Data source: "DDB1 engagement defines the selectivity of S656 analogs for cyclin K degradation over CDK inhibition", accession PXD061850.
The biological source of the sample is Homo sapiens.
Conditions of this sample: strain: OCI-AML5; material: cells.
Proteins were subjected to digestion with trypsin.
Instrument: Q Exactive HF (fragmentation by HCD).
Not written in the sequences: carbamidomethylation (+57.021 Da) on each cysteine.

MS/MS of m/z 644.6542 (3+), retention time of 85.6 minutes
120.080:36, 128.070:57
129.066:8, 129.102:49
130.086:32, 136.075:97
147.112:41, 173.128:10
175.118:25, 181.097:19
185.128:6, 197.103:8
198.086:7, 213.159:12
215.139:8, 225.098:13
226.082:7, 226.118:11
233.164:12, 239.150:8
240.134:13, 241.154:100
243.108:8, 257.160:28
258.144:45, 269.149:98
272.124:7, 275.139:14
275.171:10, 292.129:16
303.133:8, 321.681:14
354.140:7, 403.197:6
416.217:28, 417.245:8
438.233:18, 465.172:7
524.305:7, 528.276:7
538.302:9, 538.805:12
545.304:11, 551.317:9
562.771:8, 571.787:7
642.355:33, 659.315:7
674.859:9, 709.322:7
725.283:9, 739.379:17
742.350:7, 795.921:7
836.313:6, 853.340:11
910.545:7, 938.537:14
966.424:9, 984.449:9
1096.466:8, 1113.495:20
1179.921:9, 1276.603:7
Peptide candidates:
1. (+26.02)-IEFLQSHENQEIYQK (good, 85%)
Modifications: an acetaldehyde adduct on the N-terminus
Calculated monoisotopic mass: 1930.9425 Da
Precursor mass error: -0.9 ppm
Bond coverage: 7 of 14
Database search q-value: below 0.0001
Neutral mass: 1930.941 Da
Peaks accounted for:
120.080:36 (imm. F), 128.070:57 (?)
129.066:8 (?), 129.102:49 (y1-H2O)
130.086:32 (y1-NH3), 136.075:97 (imm. Y)
147.112:41 (y1), 173.128:10 (?)
175.118:25 (?), 181.097:19 (?)
185.128:6 (?), 197.103:8 (SH-CO internal)
198.086:7 (?), 213.159:12 (?)
215.139:8 (?), 225.098:13 (SH internal)
226.082:7 (?), 226.118:11 (?)
233.164:12 (?), 239.150:8 (?)
240.134:13 (?), 241.154:100 (a2)
243.108:8 (NQ internal), 257.160:28 (y2-H2O)
258.144:45 (y2-NH3), 269.149:98 (b2)
272.124:7 (?), 275.139:14 (?)
275.171:10 (y2), 292.129:16 (YQ internal)
303.133:8 (?), 321.681:14 (?)
354.140:7 (SHE internal), 403.197:6 (?)
416.217:28 (b3), 417.245:8 (?)
438.233:18 (y3), 465.172:7 (?)
524.305:7 (?), 528.276:7 (?)
538.302:9 (?), 538.805:12 (?)
545.304:11 (?), 551.317:9 (y4)
562.771:8 (b9++), 571.787:7 (?)
642.355:33 (?), 659.315:7 (?)
674.859:9 (?), 709.322:7 (?)
725.283:9 (?), 739.379:17 (?)
742.350:7 (?), 795.921:7 (?)
836.313:6 (?), 853.340:11 (?)
910.545:7 (?), 938.537:14 (?)
966.424:9 (?), 984.449:9 (?)
1096.466:8 (?), 1113.495:20 (?)
1179.921:9 (?), 1276.603:7 (?)